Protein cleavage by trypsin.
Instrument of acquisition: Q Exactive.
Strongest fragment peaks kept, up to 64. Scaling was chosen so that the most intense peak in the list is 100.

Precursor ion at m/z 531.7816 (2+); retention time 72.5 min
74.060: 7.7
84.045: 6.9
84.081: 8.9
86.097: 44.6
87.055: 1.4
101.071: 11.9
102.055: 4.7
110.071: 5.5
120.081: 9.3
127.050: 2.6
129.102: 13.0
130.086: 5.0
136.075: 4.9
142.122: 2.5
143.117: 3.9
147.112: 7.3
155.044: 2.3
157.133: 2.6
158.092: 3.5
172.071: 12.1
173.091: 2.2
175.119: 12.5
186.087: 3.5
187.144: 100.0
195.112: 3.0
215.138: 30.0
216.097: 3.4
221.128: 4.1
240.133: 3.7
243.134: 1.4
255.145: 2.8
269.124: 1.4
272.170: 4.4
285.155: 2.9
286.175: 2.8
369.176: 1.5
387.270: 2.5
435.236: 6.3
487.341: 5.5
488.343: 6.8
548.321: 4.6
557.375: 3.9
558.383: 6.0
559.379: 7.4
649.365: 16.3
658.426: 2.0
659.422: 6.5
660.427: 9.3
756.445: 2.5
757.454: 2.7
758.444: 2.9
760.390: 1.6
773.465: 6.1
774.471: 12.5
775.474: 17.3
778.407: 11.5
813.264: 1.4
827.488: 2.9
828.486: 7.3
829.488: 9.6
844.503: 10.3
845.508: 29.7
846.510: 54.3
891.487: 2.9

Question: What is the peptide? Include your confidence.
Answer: GNLETIYPR
Conf.: very high, 99%

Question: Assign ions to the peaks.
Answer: 74.060 immonium T, 84.045 immonium E-H2O, 86.097 immonium L/I, 87.055 immonium N, 102.055 immonium E, 136.075 immonium Y, 155.044 b2-NH3, 158.092 y1-NH3, 172.071 b2, 175.119 y1, 255.145 y2-NH3, 272.170 y2, 285.155 b3, 435.236 y3, 548.321 y4, 649.365 y5, 760.390 y6-H2O, 778.407 y6, 891.487 y7

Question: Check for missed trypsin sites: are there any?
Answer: Zero.

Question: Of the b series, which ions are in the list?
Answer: b2 and b3.

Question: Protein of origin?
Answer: Elongator complex protein 1 (IKI3, Q06706), residues 734 to 742.

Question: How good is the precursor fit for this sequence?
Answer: Since the calculated m/z is 531.7826, the error works out to -1.8 ppm.